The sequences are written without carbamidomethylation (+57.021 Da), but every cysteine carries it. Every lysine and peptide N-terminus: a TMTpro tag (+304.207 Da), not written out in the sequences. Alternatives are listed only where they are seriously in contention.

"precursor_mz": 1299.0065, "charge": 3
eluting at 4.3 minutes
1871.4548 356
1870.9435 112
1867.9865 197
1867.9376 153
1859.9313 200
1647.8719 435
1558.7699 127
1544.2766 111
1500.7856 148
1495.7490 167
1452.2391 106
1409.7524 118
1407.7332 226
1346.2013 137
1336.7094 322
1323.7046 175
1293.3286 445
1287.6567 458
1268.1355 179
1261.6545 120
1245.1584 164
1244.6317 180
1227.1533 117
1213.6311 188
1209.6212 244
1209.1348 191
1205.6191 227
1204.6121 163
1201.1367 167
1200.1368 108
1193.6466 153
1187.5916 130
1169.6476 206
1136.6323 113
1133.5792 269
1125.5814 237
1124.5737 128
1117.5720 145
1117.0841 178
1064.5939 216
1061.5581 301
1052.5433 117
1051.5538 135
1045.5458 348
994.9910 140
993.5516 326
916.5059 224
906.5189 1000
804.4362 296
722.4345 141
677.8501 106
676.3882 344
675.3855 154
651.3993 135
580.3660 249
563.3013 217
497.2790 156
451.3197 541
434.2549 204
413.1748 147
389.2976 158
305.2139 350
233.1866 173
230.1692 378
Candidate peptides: {"EELQANGSAPAADKEEPAAAGSGAASPSAAEK": "very strong"}
Molecular formula: C146[13C]21H271N39[15N]6O60 | Calculated mass: 3894.0065 Da | Precursor error: -2.3 ppm | Matched intensity: 51% | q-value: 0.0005 | Protein: Myristoylated alanine-rich C-kinase substrate (MARCKS, P29966) | Protein positions: 56-87 | Organism: Homo sapiens | Observed mass: 3893.998 Da
Assignments:
y6: 906.5189
y1: 451.3197
parent-NH3+++: 1293.3286
tag ion: 305.2139
b3: 676.3882
y7: 993.5516
y12: 1336.7094
b4: 804.4362
b8: 1133.5792
y2: 580.3660
b9 13C: 1205.6191
y13: 1407.7332
int PAADKE: 916.5059
b2: 563.3013
y8: 1064.5939
b1: 434.2549
b18++: 1209.1348
b19++: 1244.6317
b9: 1204.6121
y7++: 497.2790
y4: 722.4345
y23++: 1346.2013
y3: 651.3993
b15-H2O++: 1051.5538
b9-NH3: 1187.5916
b13: 1558.7699
y11-H2O: 1261.6545
b18-H2O++: 1200.1368

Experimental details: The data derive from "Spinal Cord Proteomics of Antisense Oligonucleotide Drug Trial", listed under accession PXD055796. Sample from Homo sapiens. Sample conditions: run type: fraction series; material: spinal cord tissue; extract: high-pH reversed-phase peptide fraction; fraction: 49. Cleaved with trypsin. Instrument: Orbitrap Astral (fragmentation by HCD).